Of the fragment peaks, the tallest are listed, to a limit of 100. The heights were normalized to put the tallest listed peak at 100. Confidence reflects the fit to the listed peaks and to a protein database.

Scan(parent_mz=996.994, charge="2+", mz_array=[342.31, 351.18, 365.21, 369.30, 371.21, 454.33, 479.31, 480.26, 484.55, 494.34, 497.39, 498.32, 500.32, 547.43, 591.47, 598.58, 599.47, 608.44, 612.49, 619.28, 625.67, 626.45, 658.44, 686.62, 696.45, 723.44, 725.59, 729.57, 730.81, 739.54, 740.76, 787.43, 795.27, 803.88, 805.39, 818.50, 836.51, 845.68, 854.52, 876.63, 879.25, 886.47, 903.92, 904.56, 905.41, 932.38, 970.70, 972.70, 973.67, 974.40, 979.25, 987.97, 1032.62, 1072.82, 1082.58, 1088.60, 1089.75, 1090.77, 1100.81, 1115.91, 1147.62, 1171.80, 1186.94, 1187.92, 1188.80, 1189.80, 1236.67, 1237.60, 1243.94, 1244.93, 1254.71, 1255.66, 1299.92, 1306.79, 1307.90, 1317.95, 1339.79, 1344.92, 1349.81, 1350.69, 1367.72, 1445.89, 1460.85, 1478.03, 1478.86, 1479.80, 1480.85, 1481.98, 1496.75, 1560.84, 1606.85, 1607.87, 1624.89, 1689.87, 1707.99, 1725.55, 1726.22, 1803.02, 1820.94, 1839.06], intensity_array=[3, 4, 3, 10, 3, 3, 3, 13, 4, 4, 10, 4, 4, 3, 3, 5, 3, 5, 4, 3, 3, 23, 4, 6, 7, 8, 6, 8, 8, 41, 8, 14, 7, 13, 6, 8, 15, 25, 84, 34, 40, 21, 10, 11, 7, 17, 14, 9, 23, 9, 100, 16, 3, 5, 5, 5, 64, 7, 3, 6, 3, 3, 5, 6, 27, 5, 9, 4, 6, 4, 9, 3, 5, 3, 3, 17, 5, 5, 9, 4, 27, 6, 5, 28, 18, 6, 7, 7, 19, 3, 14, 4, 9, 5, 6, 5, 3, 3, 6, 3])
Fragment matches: 497.39 y4 | 626.45 y5 +E | 739.54 y6 +I | 876.63 y7 +H | 1089.75 y9 +VN | 1188.80 y10 +V | 1317.95 y11 +E | 1478.03 y12 +C[Carbamidomethyl] | 1707.99 y14 +TE | 854.52 y14++ | 903.92 y15++ +V | 805.39 b7 | 904.56 b8 +V | 1254.71 b11 +VNH | 1367.72 b12 +I | 1496.75 b13 +E | 1624.89 b14 +Q | 1839.06 b16 +TI | 608.44 y5-H2O | 972.70 y8-H2O | 973.67 y8-NH3 | 1171.80 y10-NH3 | 1460.85 y12-NH3 | 1689.87 y14-H2O | 845.68 y14-H2O++ | 658.44 b6-H2O | 787.43 b7-H2O | 886.47 b8-H2O | 1236.67 b11-H2O | 1349.81 b12-H2O | 1820.94 b16-H2O | 369.30 b4-H2O or y3 | 803.88 y13++ or b14-H2O++ | 1606.85 y13 or b14-H2O | 987.97 p-H2O++ | 905.41 b8 isotope | 1090.77 y9 isotope | 1189.80 y10 isotope | 1255.66 b11 isotope | 1478.86 y12 isotope
Call: EGVTEC[Carbamidomethyl]EVVNHIEQTIK[Label:13C(6)15N(2)] (secure, 99%)
Share of listed intensity explained: 59%; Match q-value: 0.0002

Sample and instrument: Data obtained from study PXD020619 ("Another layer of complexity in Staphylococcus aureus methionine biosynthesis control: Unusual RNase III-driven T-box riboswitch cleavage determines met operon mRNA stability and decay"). The sample is from Staphylococcus aureus subsp. aureus str. Newman. Sample details: strain: Newman; material: cells; medium: chemically defined medium without methionine; treatment: methionine addition after methionine deprivation; dose: 10 mM methionine. Protease for the digest: trypsin. Fragment m/z values are accurate only to about 0.5.